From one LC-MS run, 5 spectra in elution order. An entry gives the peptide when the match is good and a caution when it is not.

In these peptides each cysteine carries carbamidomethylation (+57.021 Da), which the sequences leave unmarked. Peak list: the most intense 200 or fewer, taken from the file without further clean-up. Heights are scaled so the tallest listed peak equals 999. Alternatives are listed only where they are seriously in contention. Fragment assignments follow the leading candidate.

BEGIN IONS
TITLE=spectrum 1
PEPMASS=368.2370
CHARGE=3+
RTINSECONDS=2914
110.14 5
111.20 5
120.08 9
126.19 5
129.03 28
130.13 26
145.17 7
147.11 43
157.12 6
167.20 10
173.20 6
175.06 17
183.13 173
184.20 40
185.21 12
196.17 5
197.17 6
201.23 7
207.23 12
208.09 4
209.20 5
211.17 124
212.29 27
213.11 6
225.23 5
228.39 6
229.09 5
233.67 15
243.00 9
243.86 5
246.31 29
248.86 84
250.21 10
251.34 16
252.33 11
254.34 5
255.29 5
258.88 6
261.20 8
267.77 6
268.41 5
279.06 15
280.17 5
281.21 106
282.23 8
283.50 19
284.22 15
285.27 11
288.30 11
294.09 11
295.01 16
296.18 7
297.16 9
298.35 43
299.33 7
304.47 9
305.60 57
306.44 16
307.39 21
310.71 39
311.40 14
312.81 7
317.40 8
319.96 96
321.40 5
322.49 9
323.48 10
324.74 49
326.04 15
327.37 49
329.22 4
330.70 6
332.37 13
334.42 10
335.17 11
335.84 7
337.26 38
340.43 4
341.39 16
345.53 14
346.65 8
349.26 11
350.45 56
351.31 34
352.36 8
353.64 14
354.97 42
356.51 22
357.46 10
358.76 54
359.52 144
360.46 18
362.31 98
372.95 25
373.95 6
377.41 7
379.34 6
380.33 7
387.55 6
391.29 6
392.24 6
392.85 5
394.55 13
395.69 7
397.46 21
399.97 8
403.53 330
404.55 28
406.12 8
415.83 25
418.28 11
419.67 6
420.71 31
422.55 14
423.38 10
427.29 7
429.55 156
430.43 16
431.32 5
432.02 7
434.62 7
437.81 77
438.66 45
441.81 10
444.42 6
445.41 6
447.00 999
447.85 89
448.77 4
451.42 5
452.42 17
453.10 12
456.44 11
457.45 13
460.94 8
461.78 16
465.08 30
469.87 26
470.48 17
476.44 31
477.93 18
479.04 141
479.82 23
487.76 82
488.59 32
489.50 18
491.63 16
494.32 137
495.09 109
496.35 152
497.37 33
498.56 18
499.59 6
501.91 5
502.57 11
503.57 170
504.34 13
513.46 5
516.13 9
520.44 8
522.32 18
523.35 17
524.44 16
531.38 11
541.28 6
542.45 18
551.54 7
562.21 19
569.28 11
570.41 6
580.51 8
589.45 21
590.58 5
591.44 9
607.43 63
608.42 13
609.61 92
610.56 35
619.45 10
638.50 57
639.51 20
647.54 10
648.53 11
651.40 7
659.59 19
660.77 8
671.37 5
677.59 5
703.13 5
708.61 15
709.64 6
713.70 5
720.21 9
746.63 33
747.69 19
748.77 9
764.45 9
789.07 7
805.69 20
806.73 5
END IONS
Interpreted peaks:
* 147.11 = y1 +K
* 246.31 = y2 +V
* 496.35 = y4 +HL
* 248.86 = y4 2+
* 354.97 = y6 2+ +VL
* 805.69 = y7 +P
* 403.53 = y7 2+
* 447.00 = y8 2+ +S
* 503.57 = y9 2+ +L
* 211.17 = b2 +PL
* 494.32 = b5 +SPV
* 607.43 = b6 +L
* 372.95 = b7 2+ +H
* 429.55 = b8 2+ +L
* 479.04 = b9 2+ +V
* 281.21 = b3-NH3
* 589.45 = b6-H2O
* 183.13 = a2
* 362.31 = p-H2O 3+
* 497.37 = y4 M+1
* 590.58 = b6-H2O M+1
* 608.42 = b6 M+1
* 806.73 = y7 M+1
Peptide matches:
1. PLSPVLHLVK (prob. 99%)

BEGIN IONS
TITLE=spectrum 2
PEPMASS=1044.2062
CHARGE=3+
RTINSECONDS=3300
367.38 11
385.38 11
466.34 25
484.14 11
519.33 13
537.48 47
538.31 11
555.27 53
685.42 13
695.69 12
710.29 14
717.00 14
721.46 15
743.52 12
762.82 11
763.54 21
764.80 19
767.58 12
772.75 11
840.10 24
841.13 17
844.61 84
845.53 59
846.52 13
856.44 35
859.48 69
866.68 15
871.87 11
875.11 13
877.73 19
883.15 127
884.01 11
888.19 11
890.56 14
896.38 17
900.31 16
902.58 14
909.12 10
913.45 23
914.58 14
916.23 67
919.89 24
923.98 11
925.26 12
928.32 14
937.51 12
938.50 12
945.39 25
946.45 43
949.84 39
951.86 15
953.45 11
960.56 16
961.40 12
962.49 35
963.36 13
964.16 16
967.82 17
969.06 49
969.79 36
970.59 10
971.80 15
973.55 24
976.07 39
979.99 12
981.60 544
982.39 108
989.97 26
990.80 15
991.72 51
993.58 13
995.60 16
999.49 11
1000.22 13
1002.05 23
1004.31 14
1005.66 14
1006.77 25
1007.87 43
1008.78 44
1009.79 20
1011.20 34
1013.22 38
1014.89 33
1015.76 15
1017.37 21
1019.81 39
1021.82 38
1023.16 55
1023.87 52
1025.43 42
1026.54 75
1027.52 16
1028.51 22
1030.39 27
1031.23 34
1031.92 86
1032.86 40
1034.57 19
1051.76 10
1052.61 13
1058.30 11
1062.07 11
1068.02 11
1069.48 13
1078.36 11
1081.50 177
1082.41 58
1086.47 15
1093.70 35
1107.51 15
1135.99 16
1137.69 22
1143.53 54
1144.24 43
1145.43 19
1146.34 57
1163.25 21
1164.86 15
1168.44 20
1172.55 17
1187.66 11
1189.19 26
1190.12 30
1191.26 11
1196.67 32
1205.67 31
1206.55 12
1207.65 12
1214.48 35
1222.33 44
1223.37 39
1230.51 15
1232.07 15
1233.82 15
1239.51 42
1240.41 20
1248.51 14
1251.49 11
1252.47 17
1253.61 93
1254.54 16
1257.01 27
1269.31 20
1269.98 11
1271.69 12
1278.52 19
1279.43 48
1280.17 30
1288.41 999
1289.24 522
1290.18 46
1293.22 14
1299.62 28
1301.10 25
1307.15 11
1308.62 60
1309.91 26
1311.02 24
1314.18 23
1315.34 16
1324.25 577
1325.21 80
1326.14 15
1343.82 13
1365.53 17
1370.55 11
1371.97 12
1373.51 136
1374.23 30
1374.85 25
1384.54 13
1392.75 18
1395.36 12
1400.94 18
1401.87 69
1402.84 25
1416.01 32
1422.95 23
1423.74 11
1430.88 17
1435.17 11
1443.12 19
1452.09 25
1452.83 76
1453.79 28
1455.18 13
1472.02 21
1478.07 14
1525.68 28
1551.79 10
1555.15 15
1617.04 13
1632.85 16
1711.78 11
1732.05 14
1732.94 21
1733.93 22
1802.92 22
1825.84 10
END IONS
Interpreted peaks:
* 844.61 = y7
* 1081.50 = y19 2+
* 1288.41 = y23 2+
* 1324.25 = y24 2+ +A
* 883.15 = y24 3+
* 1373.51 = y25 2+ +V
* 981.60 = y27 3+ +PV
* 555.27 = b6
* 1144.24 = b22 2+
* 466.34 = b5-H2O
Peptide matches:
1. TSPVVAPTSEPSSPLHTQ[Deamidated]LLKDPEPAFQR (prob. 40%)
2. TSPVVAPTSEPSSPLHTQLLKDPEPAFQ[Deamidated]R (prob. 40%)
The site of the modification is ambiguous.

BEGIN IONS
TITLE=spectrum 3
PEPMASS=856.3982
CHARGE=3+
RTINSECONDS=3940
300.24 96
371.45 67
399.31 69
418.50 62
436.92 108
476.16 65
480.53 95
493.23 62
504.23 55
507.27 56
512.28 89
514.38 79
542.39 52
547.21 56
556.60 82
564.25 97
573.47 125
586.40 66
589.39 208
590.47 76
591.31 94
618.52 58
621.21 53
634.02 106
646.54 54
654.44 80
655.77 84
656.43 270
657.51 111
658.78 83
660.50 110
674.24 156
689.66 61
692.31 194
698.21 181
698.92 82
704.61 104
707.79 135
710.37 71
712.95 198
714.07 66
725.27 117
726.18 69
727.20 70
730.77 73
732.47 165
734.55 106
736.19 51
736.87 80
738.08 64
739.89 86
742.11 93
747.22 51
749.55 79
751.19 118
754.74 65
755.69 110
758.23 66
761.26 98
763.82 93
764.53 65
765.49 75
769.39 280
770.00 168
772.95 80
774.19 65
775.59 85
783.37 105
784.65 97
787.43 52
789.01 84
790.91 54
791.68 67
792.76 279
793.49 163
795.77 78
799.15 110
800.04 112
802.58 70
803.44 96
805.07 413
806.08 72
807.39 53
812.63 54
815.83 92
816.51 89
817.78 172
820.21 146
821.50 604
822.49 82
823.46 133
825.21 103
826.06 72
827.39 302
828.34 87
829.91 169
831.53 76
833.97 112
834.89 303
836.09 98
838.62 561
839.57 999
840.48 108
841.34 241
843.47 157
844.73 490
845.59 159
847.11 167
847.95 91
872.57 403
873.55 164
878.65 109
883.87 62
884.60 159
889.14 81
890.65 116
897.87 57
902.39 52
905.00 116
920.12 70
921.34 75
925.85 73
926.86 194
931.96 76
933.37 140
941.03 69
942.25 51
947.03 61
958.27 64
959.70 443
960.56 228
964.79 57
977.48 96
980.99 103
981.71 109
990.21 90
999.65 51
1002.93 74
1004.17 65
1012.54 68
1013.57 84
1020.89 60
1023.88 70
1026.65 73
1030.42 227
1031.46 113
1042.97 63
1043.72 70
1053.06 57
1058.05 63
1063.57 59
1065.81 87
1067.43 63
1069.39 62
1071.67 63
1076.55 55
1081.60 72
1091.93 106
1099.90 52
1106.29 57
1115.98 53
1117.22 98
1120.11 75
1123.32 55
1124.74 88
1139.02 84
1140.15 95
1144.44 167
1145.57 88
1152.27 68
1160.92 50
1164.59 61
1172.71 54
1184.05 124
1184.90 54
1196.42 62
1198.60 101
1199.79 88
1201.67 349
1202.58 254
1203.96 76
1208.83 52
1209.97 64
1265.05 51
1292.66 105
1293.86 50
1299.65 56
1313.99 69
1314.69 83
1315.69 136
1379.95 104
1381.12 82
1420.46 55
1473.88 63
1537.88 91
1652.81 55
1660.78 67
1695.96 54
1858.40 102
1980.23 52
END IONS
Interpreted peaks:
* 589.39 = y5
* 660.50 = y6 +A
* 775.59 = y7 +N[Deamidated]
* 872.57 = y8 +P
* 959.70 = y9 +S
* 480.53 = y9 2+
* 1030.42 = y10 +A
* 739.89 = y14 2+
* 820.21 = y15 2+ +C
* 300.24 = b3 +EGL
* 655.77 = b11 2+
* 712.95 = b12 2+ +D
* 1537.88 = b13 +I
* 769.39 = b13 2+
* 805.07 = b14 2+ +A
* 1695.96 = b15 +S
* 990.21 = b18 2+ +PN[Deamidated]A
* 514.38 = y4-H2O
* 1012.54 = y10-H2O
* 1013.57 = y10-NH3
* 839.57 = b15-H2O 2+
* 590.47 = y5 M+1
* 873.55 = y8 M+1
* 960.56 = y9 M+1
* 1031.46 = y10 M+1
Peptide matches:
1. EGLHYTEVCGYDIASPN[Deamidated]AGPLFR (prob. 98%)

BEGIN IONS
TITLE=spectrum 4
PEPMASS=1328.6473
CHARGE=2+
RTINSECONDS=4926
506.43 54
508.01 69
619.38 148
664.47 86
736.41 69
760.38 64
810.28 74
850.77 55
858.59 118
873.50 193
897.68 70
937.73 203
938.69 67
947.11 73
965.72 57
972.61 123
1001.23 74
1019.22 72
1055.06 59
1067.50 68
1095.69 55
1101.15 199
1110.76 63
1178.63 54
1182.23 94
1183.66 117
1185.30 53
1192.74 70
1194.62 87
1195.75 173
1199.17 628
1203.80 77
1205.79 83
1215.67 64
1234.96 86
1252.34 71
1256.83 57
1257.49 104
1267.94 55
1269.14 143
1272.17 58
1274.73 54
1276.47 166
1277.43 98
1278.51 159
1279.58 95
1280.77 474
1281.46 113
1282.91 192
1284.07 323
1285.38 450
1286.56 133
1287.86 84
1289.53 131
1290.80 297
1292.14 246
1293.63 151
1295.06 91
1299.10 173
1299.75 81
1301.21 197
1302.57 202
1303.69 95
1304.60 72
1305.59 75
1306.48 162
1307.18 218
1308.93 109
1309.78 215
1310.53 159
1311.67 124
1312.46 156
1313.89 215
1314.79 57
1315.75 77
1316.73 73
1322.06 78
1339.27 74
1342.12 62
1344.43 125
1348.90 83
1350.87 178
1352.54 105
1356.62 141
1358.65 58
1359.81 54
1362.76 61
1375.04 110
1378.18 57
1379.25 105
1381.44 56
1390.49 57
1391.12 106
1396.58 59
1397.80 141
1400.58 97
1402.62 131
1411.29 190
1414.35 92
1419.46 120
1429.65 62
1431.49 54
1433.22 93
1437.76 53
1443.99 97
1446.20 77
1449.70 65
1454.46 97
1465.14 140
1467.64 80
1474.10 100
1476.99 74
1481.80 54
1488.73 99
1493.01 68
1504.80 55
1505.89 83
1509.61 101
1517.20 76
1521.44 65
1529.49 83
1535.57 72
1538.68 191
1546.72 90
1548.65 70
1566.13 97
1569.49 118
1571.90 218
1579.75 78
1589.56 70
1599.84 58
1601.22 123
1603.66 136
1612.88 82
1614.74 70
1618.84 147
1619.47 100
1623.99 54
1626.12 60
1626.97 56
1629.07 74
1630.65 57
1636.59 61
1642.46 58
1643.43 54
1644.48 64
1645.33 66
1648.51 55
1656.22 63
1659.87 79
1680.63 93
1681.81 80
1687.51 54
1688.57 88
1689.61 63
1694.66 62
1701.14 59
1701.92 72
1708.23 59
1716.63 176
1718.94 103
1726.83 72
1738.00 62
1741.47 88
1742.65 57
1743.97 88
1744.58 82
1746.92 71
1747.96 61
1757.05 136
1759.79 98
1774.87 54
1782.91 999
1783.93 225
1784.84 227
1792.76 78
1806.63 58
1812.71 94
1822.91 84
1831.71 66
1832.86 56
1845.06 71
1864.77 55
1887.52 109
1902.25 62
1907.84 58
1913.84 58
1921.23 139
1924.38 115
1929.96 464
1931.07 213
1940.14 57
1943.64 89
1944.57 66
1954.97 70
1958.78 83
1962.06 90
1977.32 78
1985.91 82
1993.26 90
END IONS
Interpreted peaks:
* 664.47 = y5
* 1183.66 = y10
* 1311.67 = y11 +Q
* 1571.90 = y13 +PY
* 1782.91 = y15 +PN
* 1929.96 = y16 +F
* 1101.15 = y19 2+ +SLA
* 1199.17 = y21 2+ +PV
* 873.50 = b8
* 1718.94 = b15
* 1293.63 = y11-H2O
* 1067.50 = b10-NH3
* 1701.92 = b15-NH3
* 1783.93 = y15 M+1
* 1931.07 = y16 M+1
Peptide matches:
1. EEPVSLAFPNPYQFVSSVDYNPR picked at isotope +1 (prob. 85%)

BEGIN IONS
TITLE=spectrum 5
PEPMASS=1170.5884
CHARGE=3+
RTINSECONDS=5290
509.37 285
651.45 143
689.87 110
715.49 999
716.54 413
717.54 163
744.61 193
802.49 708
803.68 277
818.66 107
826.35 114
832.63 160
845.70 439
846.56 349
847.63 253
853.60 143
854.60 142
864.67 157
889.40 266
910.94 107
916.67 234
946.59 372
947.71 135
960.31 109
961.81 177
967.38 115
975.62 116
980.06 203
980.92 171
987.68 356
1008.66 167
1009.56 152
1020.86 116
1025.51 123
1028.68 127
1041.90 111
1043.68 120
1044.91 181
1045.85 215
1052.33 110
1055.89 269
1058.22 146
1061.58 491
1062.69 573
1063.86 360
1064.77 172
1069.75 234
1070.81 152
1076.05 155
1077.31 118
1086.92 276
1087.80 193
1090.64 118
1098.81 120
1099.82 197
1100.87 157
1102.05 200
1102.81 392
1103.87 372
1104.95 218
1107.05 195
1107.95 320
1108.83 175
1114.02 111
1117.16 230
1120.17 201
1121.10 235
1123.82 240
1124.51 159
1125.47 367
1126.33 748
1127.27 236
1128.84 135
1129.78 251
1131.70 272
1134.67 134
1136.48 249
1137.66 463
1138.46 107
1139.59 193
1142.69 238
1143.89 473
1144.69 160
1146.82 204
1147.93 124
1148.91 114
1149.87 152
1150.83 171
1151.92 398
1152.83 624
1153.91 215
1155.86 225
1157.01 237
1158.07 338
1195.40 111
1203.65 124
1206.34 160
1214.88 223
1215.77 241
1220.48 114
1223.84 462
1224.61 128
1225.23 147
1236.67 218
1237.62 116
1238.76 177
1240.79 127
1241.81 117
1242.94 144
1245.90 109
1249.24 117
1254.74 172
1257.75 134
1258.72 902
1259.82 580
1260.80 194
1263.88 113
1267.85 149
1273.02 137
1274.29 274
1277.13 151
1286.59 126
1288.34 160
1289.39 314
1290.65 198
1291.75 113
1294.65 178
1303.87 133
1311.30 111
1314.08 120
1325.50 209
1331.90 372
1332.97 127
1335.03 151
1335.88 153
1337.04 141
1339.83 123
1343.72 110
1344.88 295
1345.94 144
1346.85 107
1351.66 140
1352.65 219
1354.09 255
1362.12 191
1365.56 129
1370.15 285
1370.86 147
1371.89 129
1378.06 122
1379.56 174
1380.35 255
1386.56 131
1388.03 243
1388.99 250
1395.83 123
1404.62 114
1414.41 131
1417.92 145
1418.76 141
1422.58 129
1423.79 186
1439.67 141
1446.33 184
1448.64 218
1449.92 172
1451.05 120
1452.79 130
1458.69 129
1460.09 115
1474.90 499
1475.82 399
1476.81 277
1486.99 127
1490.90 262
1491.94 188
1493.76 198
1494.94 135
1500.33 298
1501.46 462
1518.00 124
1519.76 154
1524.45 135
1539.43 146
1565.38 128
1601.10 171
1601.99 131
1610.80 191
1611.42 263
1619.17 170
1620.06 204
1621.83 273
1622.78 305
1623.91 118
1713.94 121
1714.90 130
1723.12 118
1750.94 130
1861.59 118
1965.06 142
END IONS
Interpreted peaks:
* 715.49 = y6
* 802.49 = y7 +S
* 946.59 = y9 +GS
* 1061.58 = y10 +D
* 1077.31 = y19 2+
* 1125.47 = y20 2+ +P
* 1223.84 = y22 2+ +PV
* 1274.29 = y23 2+ +T
* 1500.33 = y28 2+
* 509.37 = b6
* 1062.69 = b12
* 1258.72 = b14 +PV
* 1486.99 = b16 +PM
* 1713.94 = b18 +NL
* 1458.69 = y13-NH3
* 1240.79 = b14-H2O
* 1142.69 = b13-NH3 or y11-H2O
* 716.54 = y6 M+1
* 803.68 = y7 M+1
* 947.71 = y9 M+1
* 1063.86 = b12 M+1
* 1259.82 = b14 M+1
* 1714.90 = b18 M+1
Peptide matches:
1. LGLPGAPGALNTPVPMNLFATWEVDGSSPSCVPR picked at isotope +2 (prob. 70%)
2. LGLPGAPGALNTPVPMN[Deamidated]LFATWEVDGSSPSCVPR picked at isotope +1 (prob. 15%)
3. LGLPGAPGALN[Deamidated]TPVPMNLFATWEVDGSSPSCVPR picked at isotope +1 (prob. 5%)
Deamidation and a 13C precursor both add about 1 Da.

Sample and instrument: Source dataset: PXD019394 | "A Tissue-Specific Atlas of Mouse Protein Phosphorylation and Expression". Source species: Mus musculus. Tissue protein extracts separated by SDS-PAGE (65 µg), gel slices digested in-gel with trypsin; phosphopeptides enriched by SCX fractionation and IMAC; LC-MS/MS on LTQ-Velos-Orbitrap. Recorded for this sample: run type: fraction series; material: brain; extract: whole proteome, in-gel tryptic digest; fraction: 4. The proteins had been digested by trypsin. Spectra were acquired by CID fragmentation. Low-resolution MS/MS; allow 0.5 m/z on fragment masses.